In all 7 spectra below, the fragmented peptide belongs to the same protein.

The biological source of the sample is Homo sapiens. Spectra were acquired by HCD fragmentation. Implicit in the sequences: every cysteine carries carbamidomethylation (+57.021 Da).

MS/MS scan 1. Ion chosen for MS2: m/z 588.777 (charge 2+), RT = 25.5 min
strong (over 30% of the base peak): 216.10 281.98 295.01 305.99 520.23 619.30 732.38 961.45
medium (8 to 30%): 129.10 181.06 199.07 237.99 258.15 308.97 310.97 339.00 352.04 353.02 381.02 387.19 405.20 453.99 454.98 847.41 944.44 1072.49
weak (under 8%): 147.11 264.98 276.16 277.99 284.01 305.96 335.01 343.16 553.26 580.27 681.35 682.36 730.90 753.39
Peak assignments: 961.45 (y(8)), 216.10 (b(2)), 619.30 (y(5)), 520.23 (y(4)), 732.38 (y(6)), 847.41 (y(7)), 387.19 (y(3)-H2O), 1072.49 (y(9)-NH3), 129.10 (y(1)-H2O), 405.20 (y(3)), 258.15 (y(2)-H2O), 199.07 (b(2)-NH3), 944.44 (y(8)-NH3), 343.16 (NDL internal), 147.11 (y(1)), 276.16 (y(2)), 580.27 (precursor-NH3 2+)
Putative peptide: SQNDLVDEEK
Probability correct: 0.99

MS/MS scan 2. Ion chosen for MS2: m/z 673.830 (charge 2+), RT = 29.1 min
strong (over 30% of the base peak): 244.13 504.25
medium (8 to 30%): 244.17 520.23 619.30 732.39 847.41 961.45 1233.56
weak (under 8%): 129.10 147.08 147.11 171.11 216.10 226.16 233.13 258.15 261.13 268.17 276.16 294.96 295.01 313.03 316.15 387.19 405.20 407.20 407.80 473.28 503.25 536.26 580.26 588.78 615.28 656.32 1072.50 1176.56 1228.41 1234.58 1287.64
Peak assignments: 520.23 (y(4)), 961.45 (y(8)), 1233.56 (y(11)), 847.41 (y(7)), 732.39 (y(6)), 619.30 (y(5)), 171.11 (b(2)), 258.15 (b(3)), 276.16 (y(2)), 1072.50 (y(9)-NH3), 1176.56 (y(10)), 129.10 (y(1)-H2O), 147.11 (y(1)), 615.28 (b(6)), 588.78 (y(10) 2+), 405.20 (y(3)), 387.19 (y(3)-H2O), 536.26 (y(9)-H2O 2+), 580.26 (y(10)-NH3 2+)
Putative peptide: IGSQNDLVDEEK
Probability correct: 0.99

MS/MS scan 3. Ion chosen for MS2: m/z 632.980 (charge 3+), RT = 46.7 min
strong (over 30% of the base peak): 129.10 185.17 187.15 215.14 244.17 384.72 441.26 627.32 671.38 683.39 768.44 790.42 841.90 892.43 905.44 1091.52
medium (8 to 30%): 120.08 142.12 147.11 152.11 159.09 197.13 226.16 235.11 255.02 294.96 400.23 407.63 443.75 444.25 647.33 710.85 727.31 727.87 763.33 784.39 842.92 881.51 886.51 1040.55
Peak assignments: 841.90 (y(14) 2+), 244.17 (y(2)), 187.15 (a(2)), 892.43 (y(15) 2+), 1091.52 (y(9)), 129.10 (y(1)-H2O), 215.14 (b(2)), 905.44 (y(8)), 790.42 (y(7)), 710.85 (y(12) 2+), 784.39 (y(13) 2+), 226.16 (y(2)-H2O), 159.09 (immonium W), 235.11 (FS internal), 120.08 (immonium F), 147.11 (y(1)), 197.13 (b(2)-H2O)
Putative peptide: LTDFSNKWDSTNPFPK
Probability correct: 0.99

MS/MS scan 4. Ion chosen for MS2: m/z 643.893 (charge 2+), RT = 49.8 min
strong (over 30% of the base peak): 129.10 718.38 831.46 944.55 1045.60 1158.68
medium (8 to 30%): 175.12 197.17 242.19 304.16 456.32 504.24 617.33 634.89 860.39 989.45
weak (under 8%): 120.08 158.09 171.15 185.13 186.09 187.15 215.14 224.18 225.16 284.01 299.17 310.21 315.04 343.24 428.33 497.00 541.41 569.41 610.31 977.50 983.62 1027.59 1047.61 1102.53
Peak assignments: 1045.60 (y(9)), 718.38 (y(6)), 831.46 (y(7)), 1158.68 (y(10)), 944.55 (y(8)), 304.16 (y(2)), 634.89 (precursor-H2O 2+), 617.33 (y(5)), 242.19 (b(2)), 504.24 (y(4)), 175.12 (y(1)), 456.32 (b(4)), 343.24 (b(3)), 215.14 (LT internal), 428.33 (a(4)), 158.09 (y(1)-NH3), 541.41 (a(5)), 569.41 (b(5)), 1027.59 (y(9)-H2O), 187.15 (LT-CO internal), 224.18 (b(2)-H2O), 185.13 (LA internal), 983.62 (b(9)), 225.16 (b(2)-NH3)
Putative peptide: KLTLLTLAEER
Probability correct: 0.99

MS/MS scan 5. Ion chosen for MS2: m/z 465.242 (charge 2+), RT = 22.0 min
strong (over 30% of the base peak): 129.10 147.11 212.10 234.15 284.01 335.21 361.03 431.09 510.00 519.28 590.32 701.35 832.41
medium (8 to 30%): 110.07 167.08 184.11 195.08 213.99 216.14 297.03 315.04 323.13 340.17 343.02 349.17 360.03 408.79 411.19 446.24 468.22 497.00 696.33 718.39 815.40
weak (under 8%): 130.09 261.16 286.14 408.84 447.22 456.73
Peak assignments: 234.15 (y(2)), 590.32 (y(6)), 519.28 (y(5)), 832.41 (y(8)), 129.10 (y(1)-H2O), 212.10 (b(2)), 701.35 (y(7)-NH3), 147.11 (y(1)), 340.17 (b(3)), 718.39 (y(7)), 696.33 (b(7)), 216.14 (y(2)-H2O), 815.40 (y(8)-NH3), 184.11 (a(2)), 323.13 (b(3)-NH3), 349.17 (y(3)), 195.08 (b(2)-NH3), 468.22 (b(5)), 411.19 (b(4)), 286.14 (GLD internal), 130.09 (y(1)-NH3), 456.73 (precursor-NH3 2+)
Putative peptide: PNQAGLDSK
Probability correct: 0.99

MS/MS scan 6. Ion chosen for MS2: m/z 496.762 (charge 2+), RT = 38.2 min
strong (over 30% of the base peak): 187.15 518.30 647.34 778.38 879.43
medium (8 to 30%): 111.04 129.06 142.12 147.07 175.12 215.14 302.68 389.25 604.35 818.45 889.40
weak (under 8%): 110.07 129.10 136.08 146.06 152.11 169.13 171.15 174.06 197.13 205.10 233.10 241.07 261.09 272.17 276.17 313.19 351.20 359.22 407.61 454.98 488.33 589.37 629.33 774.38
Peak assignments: 778.38 (y(6)), 647.34 (y(5)), 879.43 (y(7)), 518.30 (y(4)), 187.15 (a(2)), 215.14 (b(2)), 389.25 (y(3)), 175.12 (y(1)), 233.10 (TM internal), 197.13 (b(2)-H2O), 205.10 (TM-CO internal), 629.33 (y(5)-H2O), 276.17 (y(2)), 261.09 (ME internal)
Putative peptide: LTMEEITR
Probability correct: 0.99

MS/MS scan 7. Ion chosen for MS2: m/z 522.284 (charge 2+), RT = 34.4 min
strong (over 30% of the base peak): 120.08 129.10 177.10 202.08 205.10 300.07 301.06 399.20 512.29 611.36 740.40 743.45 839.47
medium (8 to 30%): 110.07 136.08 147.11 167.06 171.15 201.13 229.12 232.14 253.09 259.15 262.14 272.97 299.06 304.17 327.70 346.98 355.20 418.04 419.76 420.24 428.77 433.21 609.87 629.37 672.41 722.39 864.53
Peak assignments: 740.40 (y(6)), 177.10 (a(2)), 205.10 (b(2)), 611.36 (y(5)), 839.47 (y(7)), 399.20 (y(3)), 120.08 (immonium F), 129.10 (y(1)-H2O), 512.29 (y(4)), 229.12 (VE internal), 420.24 (y(7) 2+), 110.07 (immonium H), 722.39 (y(6)-H2O), 304.17 (b(3)), 147.11 (y(1)), 201.13 (VE-CO internal), 262.14 (y(2)), 253.09 (HD internal), 433.21 (b(4))
Putative peptide: GFVEVIHDK
Probability correct: 0.99

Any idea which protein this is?
Protein THEMIS (THEMIS, Q8N1K5).

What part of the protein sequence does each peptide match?
LTMEEITR (96-103), LTDFSNKWDSTNPFPK (202-217), GFVEVIHDK (433-441), KLTLLTLAEER (567-577), PNQAGLDSK (598-606), IGSQNDLVDEEK (609-620), SQNDLVDEEK (611-620).

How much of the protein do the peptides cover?
Coverage = 65/641 residues = 10%.